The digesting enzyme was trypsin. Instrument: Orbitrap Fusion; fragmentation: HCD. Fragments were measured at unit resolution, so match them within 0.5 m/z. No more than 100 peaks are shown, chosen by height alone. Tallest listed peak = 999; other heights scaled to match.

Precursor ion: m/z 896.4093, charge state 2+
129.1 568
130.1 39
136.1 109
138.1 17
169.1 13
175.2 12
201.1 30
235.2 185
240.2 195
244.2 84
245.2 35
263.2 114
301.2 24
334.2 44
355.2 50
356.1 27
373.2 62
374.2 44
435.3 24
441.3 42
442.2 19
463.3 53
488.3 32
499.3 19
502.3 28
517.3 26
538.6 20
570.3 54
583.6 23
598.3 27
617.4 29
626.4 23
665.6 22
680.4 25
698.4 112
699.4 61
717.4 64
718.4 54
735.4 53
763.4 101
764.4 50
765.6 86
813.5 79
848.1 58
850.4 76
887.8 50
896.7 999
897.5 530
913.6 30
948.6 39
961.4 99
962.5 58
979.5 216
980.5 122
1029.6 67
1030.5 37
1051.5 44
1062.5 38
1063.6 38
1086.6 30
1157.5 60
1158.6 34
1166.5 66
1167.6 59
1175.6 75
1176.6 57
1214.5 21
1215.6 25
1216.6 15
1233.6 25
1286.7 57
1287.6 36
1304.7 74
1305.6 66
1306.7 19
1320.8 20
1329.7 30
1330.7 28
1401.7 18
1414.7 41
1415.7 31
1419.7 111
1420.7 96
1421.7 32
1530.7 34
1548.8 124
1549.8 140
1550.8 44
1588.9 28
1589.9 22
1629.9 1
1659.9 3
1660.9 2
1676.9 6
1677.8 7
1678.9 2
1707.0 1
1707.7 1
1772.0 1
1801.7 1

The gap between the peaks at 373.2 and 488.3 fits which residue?
The gap amounts to 115.1; the matching residue is aspartate (D) at residue mass 115.0.

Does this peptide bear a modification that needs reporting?
The answer is no.

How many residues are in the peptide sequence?
15 residues.

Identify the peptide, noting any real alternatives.
YVAEYHSEPVEDEKP
Probability correct: 99%

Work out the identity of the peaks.
235.2	a2
244.2	y2
263.2	b2
334.2	b3
355.2	y3-H2O
373.2	y3
435.3	a4
463.3	b4
488.3	y4
598.3	a5
617.4	y5
626.4	b5
665.6	y11++
698.4	y6-H2O
735.4	a6
763.4	b6
764.4	b6 isotope
765.6	y13++
813.5	y7
850.4	b7
887.8	precursor-H2O++
961.4	b8-H2O
962.5	b8-H2O isotope
979.5	b8
980.5	b8 isotope
1029.6	y9
1030.5	y9 isotope
1157.5	b10-H2O
1158.6	b10-H2O isotope
1166.5	y10
1167.6	y10 isotope
1175.6	b10
1176.6	b10 isotope
1286.7	b11-H2O
1287.6	b11-H2O isotope
1304.7	b11
1305.6	b11 isotope
1329.7	y11
1330.7	y11 isotope
1401.7	b12-H2O
1419.7	b12
1420.7	b12 isotope
1530.7	b13-H2O
1548.8	b13
1549.8	b13 isotope
1676.9	b14
1677.8	b14 isotope

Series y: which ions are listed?
y2, y3, y4, y5, y7, y9, y10, y11 and y13.